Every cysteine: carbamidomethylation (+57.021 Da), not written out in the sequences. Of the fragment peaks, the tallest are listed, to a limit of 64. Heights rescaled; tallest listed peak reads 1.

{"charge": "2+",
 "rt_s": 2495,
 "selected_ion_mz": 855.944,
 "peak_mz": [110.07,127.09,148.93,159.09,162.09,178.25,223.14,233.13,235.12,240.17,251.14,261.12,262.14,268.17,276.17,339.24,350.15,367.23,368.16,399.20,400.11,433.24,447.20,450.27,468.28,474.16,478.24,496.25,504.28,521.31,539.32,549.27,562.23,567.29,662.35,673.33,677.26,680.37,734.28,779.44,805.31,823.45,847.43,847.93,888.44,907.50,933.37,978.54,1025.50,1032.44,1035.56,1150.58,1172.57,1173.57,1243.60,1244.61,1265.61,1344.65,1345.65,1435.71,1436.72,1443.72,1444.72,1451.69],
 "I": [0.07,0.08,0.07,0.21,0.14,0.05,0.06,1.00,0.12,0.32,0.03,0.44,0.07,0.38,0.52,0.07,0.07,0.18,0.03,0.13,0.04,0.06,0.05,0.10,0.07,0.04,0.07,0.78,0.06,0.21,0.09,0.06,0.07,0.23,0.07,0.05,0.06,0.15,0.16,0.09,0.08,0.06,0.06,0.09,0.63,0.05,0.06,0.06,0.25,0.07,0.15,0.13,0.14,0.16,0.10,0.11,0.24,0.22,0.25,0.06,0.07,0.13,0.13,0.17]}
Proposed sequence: [Delta:H(2)C(2)]-QLVTAFHPELGTDTR
Probability correct: 90%
Mods: an acetaldehyde adduct on the N-terminus
Theoretical neutral mass: 1709.8737 Da
Explained intensity: 45%
Taxon: Prevotella intermedia
Residues whose order the peaks leave open: Q1-L2, P8-E9, L10-D13, T14-R15
Peak assignments: 276.17 (y2), 662.35 (y6), 888.44 (y8), 1025.50 (y9), 1172.57 (y10), 1243.60 (y11), 1344.65 (y12), 1443.72 (y13), 268.17 (b2), 367.23 (b3), 468.28 (b4), 539.32 (b5), 823.45 (b7), 251.14 (b2-NH3), 450.27 (b4-H2O), 521.31 (b5-H2O), 127.09 (a1), 240.17 (a2), 339.24 (a3), 847.43 (precursor-NH3++), 110.07 (Imm-H), 847.93 (precursor-NH3++ isotope), 1173.57 (y10 isotope), 1244.61 (y11 isotope), 1345.65 (y12 isotope), 1444.72 (y13 isotope)

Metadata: This one is from Prevotella intermedia ATCC 25611 = DSM 20706. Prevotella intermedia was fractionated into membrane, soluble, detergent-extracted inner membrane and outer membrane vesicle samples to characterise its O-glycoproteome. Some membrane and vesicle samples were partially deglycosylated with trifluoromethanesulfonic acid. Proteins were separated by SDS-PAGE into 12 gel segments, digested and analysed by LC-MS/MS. Recorded for this sample: strain: ATCC 25611. Protein digestion was performed with trypsin. Acquisition details: instrument Orbitrap Fusion Lumos, fragmentation HCD.